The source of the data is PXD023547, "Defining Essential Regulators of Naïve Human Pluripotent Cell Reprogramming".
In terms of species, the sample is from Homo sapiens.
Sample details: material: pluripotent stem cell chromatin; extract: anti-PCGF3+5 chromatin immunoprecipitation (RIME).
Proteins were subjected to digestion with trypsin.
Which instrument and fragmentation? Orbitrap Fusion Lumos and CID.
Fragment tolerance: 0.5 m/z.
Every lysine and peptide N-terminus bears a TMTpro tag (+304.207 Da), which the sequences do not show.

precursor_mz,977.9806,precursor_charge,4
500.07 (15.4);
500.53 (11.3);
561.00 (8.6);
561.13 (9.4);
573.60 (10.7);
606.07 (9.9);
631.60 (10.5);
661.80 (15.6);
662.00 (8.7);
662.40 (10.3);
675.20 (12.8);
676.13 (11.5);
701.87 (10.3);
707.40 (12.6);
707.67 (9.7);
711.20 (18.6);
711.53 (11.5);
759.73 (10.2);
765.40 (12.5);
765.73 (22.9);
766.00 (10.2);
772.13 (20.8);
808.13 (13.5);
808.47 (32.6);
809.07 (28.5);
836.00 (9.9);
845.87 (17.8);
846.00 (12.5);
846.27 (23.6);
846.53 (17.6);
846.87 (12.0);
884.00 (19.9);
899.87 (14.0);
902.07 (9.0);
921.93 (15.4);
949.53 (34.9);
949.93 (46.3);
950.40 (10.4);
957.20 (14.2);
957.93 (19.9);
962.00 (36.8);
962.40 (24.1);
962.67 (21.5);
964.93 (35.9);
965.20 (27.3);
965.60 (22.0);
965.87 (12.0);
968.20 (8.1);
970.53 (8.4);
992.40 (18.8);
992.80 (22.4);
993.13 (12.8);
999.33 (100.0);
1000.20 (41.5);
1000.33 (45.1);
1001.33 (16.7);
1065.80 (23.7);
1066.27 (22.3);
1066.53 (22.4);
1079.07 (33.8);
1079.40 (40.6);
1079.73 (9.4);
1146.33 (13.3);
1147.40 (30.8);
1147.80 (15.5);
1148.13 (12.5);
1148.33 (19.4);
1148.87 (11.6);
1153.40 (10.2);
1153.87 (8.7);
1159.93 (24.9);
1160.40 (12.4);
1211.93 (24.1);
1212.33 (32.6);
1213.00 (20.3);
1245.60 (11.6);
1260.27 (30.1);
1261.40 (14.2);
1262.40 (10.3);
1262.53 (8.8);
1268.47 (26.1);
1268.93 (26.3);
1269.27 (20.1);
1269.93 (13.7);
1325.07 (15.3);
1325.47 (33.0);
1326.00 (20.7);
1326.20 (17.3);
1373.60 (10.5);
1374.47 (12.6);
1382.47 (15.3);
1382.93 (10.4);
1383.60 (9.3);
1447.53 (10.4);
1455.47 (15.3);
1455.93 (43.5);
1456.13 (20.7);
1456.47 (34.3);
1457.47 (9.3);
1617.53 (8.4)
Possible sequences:
1. ADN[Deamidated]NFNKEQQNAFYEILNM[Oxidation]PNLNEEQR [0.55]
2. ADNNFN[Deamidated]KEQQNAFYEILNM[Oxidation]PNLNEEQR [0.20]
3. ADNN[Deamidated]FNKEQQNAFYEILNM[Oxidation]PNLNEEQR [0.20]
Same sequence; the site is what is uncertain.
Organism: Staphylococcus aureus | Neutral mass: 3907.893 Da
Assigned peaks (best match): 999.33 is y8 or y16++, 1455.93 is b19++, 1325.47 is b17++, 808.47 is y13++, 1212.33 is b15++, 1147.40 is b14++, 1268.93 is b16++, 992.80 is b12++, 1066.27 is b13++, 772.13 is b8++, 1382.47 is b18++, 957.20 is b11++, 1146.33 is y9, 675.20 is y5, 707.40 is b7++, 1373.60 is y11, 836.00 is b9++, 561.13 is y4